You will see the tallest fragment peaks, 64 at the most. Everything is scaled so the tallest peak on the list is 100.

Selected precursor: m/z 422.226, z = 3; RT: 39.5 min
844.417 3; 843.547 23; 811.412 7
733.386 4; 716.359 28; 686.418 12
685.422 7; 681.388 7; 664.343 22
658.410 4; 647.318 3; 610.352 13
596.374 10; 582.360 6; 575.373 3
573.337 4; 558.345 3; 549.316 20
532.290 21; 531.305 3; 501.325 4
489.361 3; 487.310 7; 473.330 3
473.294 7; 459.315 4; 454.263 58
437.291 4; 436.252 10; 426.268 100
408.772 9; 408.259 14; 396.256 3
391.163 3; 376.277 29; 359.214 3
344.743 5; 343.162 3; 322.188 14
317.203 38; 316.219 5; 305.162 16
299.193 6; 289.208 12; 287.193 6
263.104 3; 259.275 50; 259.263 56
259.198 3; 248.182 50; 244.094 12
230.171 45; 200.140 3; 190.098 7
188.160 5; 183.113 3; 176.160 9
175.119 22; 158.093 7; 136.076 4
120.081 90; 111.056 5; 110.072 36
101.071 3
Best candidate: (tmt)-SHFDQVFR - confident
Modified residues: a TMT 6/10/11-plex tag on the N-terminus
Molecular formula: C55[13C]4H86N15[15N]O15
Calculated monoisotopic mass: 1263.6563 Da
Intensity explained: 60%
Bond coverage: 7 of 7
From protein: Chromosome partition protein Smc (smc, P51834)
Residues the ladder does not order: none
Ion assignments: 101.071: imm(Q); 110.072: imm(H); 120.081: imm(F); 158.093: y1-NH3; 175.119: y1; 230.171: whole tag; 244.094: DQ internal; 263.104: FD internal; 289.208: a1; 305.162: y2-NH3; 317.203: b1; 322.188: y2; 343.162: DQV internal; 391.163: FDQ internal; 426.268: a2; 436.252: b2-H2O; 454.263: b2; 531.305: y4-H2O; 532.290: y4-NH3; 549.316: y4; 573.337: a3; 647.318: y5-NH3; 664.343: y5; 716.359: b4; 811.412: y6; 844.417: b5

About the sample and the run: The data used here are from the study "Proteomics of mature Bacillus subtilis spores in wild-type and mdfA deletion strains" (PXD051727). The sample derives from Bacillus subtilis PY79. Sample conditions: strain: PY79; material: mature spores; extract: high pH reversed-phase peptide fraction; fraction: 5. Cleavage enzyme: trypsin. MS/MS acquired on Orbitrap Fusion.